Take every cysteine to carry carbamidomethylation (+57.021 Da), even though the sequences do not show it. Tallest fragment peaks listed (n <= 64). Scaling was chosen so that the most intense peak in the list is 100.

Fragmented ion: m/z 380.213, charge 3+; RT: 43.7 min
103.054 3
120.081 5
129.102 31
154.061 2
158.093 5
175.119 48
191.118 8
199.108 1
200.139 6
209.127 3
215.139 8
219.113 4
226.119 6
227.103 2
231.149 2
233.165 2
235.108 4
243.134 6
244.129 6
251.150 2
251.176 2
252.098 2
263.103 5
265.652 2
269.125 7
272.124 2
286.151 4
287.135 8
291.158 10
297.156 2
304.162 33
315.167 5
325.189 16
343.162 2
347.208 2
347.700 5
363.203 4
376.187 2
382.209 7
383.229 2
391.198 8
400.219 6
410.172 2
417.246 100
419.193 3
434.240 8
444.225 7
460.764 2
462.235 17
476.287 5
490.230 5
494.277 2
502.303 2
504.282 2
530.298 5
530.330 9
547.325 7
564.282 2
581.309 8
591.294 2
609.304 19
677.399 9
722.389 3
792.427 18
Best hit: FAKDFILER (prob. 0.99)
Chemical formula: C54H83N13O14; Monoisotopic mass: 1137.6182 Da; Matched intensity: 72%; Backbone bonds with an ion: 7 of 8; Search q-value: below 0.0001; Protein: Ketol-acid reductoisomerase (NADP(+)) (ilvC, A0AA86AKT8); Species: Sulfurospirillum multivorans; Stretches of unproven order: F1-A2
Annotation: 120.081 (immonium F) | 158.093 (y1-NH3) | 175.119 (y1) | 191.118 (a2) | 200.139 (int(AK)) | 209.127 (y3(2+)) | 215.139 (int(LE-CO)) | 219.113 (b2) | 235.108 (int(DF-CO)) | 243.134 (int(LE)) | 244.129 (int(KD)) | 263.103 (int(DF)) | 286.151 (y2-H2O) | 287.135 (y2-NH3) | 304.162 (y2) | 315.167 (int(AKD)) | 347.208 (b3) | 376.187 (int(DFI)) | 391.198 (int(KDF)) | 400.219 (y3-NH3) | 417.246 (y3) | 434.240 (a4) | 444.225 (b4-H2O) | 460.764 (y7(2+)) | 462.235 (b4) | 504.282 (int(KDFI)) | 530.330 (y4) | 581.309 (a5) | 591.294 (b5-H2O) | 609.304 (b5) | 677.399 (y5) | 722.389 (b6) | 792.427 (y6)

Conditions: The study's record names Sulfurospirillum multivorans and Sulfurospirillum cavolei NBRC 109482. The sample: material: cells; extract: crude extract, short SDS gel cleanup. The proteins underwent trypsin digestion. For these measurements the instrument was Orbitrap Fusion and fragmentation was done by HCD.